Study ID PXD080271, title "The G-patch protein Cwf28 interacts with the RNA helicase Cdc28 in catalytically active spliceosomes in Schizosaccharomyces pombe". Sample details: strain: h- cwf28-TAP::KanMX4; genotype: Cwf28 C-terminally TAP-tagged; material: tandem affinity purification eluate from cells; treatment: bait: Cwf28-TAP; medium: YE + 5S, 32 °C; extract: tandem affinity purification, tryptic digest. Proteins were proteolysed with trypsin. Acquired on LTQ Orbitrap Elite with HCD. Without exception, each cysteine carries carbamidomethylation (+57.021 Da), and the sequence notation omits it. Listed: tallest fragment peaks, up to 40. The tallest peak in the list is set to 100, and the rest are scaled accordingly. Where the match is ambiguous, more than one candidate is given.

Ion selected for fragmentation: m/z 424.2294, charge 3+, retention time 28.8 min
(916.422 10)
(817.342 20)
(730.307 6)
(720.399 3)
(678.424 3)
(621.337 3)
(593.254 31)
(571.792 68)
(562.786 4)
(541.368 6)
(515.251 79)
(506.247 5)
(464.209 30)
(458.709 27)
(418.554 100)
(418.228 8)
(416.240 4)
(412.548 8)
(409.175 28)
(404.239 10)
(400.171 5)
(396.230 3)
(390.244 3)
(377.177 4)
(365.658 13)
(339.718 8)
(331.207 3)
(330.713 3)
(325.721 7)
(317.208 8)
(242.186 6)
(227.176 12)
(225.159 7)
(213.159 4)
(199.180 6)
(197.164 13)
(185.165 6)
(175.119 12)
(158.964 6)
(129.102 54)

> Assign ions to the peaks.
{"175.12": "y1+", "185.17": "internal LV-CO", "199.18": "internal LL-CO", "213.16": "internal LV", "225.16": "b2-NH3+", "227.18": "internal LL", "242.19": "b2+", "330.71": "b6-H2O++", "331.21": "b6-NH3++", "339.72": "b6++", "365.66": "y6++", "377.18": "y3+", "400.17": "y7-H2O++", "404.24": "b7++", "409.18": "y7++", "418.23": "parent-H2O+++", "418.55": "parent-NH3+++", "458.71": "y8++", "464.21": "y4+", "506.25": "y9-H2O++", "515.25": "y9++", "541.37": "b5+", "562.79": "y10-H2O++", "571.79": "y10++", "593.25": "y5+", "678.42": "b6+", "730.31": "y6+", "817.34": "y7+"}

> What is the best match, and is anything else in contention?
#1 KLLVSHESSDR - very high

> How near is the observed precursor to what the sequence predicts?
Calc. m/z 424.2298, error -1.1 ppm.

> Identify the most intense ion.
m/z: 418.554 | Ion: parent-NH3+++ | Description: the whole peptide after loss of ammonia